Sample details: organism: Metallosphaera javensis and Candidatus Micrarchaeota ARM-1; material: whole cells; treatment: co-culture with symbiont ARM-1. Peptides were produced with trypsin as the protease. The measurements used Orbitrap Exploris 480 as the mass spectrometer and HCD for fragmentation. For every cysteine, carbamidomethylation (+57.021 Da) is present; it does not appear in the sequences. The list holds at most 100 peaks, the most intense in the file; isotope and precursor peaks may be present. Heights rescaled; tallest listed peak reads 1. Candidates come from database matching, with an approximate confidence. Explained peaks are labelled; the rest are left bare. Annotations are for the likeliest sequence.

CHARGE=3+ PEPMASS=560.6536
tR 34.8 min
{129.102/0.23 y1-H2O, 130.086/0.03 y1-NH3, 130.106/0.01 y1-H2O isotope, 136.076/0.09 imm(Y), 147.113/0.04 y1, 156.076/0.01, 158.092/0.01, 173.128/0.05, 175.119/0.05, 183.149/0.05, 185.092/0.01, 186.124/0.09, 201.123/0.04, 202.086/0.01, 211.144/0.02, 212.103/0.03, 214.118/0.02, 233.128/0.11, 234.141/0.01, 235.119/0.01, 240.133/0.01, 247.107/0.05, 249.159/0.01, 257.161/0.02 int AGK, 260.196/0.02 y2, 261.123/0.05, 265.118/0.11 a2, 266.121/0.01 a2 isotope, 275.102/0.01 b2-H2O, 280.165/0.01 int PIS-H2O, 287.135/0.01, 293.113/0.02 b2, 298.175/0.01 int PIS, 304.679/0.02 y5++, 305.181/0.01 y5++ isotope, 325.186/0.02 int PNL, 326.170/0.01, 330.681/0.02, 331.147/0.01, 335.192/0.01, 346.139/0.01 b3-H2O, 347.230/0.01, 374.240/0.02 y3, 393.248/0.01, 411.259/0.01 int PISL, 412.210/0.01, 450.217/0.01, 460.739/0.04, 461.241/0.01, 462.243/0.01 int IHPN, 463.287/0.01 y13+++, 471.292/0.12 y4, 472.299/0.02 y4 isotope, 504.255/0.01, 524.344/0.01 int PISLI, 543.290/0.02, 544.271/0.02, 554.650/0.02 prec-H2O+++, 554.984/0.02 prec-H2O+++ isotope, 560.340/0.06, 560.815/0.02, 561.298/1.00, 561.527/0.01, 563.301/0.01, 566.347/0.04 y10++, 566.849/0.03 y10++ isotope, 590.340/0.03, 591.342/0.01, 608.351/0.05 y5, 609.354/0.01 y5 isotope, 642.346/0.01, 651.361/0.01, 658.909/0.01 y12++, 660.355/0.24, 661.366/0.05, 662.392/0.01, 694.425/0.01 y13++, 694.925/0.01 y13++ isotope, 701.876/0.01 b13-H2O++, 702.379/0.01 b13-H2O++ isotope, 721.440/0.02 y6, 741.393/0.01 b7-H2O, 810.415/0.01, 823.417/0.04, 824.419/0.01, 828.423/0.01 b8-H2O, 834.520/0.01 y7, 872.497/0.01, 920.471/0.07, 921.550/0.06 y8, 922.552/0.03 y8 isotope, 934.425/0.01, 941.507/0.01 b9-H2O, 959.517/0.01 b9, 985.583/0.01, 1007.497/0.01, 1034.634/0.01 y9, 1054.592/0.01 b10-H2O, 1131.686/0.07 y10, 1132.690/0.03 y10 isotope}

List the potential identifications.
* EYAGKPISLIHPNLK	firm